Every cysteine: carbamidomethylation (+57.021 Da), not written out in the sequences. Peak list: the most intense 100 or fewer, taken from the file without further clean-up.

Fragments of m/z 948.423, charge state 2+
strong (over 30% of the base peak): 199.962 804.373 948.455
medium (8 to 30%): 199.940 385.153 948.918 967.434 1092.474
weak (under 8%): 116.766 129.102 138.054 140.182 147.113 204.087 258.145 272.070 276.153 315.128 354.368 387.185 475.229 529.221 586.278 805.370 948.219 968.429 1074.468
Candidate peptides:
1. CQ[-17.0265]LSNTNKYPTSNEEK (40%)
Annotation: 129.102 is y1-H2O, 147.113 is y1, 258.145 is y2-H2O, 272.070 is b2, 276.153 is y2, 385.153 is b3, 387.185 is y3-H2O, 529.221 is int(PTSNE), 804.373 is y7, 805.370 is y7+i, 967.434 is y8, 1074.468 is b9-H2O, 1092.474 is b9

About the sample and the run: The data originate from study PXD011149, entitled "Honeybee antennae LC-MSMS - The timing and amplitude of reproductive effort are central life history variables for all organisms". Sample: Apis mellifera. Digestion: trypsin. The instrument in this experiment was Q Exactive.